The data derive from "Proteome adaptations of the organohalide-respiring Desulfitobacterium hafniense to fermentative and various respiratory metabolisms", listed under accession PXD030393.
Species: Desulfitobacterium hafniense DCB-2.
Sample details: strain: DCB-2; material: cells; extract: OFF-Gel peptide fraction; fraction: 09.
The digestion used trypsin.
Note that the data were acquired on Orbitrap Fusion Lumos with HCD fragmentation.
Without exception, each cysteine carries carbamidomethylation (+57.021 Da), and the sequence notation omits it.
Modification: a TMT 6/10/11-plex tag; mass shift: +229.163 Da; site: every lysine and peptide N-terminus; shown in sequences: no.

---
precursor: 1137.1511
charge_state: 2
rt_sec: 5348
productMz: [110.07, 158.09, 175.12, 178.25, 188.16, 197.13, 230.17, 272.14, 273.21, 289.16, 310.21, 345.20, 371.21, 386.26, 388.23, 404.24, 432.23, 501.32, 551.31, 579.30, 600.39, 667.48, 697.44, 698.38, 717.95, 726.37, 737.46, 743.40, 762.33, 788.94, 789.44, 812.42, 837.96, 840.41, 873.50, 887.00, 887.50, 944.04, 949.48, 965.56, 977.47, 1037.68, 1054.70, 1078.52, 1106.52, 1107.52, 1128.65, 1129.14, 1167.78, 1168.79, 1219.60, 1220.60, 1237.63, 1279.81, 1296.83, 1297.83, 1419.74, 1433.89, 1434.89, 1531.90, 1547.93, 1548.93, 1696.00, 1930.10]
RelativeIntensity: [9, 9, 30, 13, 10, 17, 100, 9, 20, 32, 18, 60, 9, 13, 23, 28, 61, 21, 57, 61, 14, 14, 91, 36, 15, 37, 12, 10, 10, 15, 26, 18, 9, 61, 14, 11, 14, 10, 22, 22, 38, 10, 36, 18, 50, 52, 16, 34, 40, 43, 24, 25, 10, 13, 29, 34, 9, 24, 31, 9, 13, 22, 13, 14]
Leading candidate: DSFFNHEIKPVIVGGR - 99%
Modifications: only the fixed ones
Elemental formula: C99[13C]8H167N25[15N]2O27
Backbone bonds with an ion: 13 of 15
Source protein: Pyruvate:ferredoxin oxidoreductase (Dhaf_0054, B8FY18)
Organism: Desulfitobacterium hafniense
Measured neutral mass: 2272.288 Da
Fragment assignments: imm. H (110.07), y1-NH3 (158.09), y1 (175.12), int. PV (197.13), tag ion (230.17), y3-NH3 (272.14), y3 (289.16), int. PVI (310.21), b1 (345.20), y4-NH3 (371.21), y4 (388.23), a2 (404.24), b2 (432.23), y5 (501.32), a3 (551.31), b3 (579.30), int. EIK (600.39), int. IKPV (667.48), y7 (697.44), a4 (698.38), b4 (726.37), int. HEIK (737.46), b9^2 (788.94), b9^2 iso1 (789.44), a5 (812.42), b5 (840.41), b11^2 (887.00), b11^2 iso1 (887.50), a6 (949.48), b6 (977.47), y8-NH3 (1037.68), y8 (1054.70), a7 (1078.52), b7 (1106.52), b7 iso1 (1107.52), precursor-NH3^2 (1128.65), precursor-NH3^2 iso1 (1129.14), y9 (1167.78), y9 iso1 (1168.79), b8 (1219.60), b8 iso1 (1220.60), y10-NH3 (1279.81), y10 (1296.83), y10 iso1 (1297.83), y11 (1433.89), y11 iso1 (1434.89), y12 (1547.93), y12 iso1 (1548.93)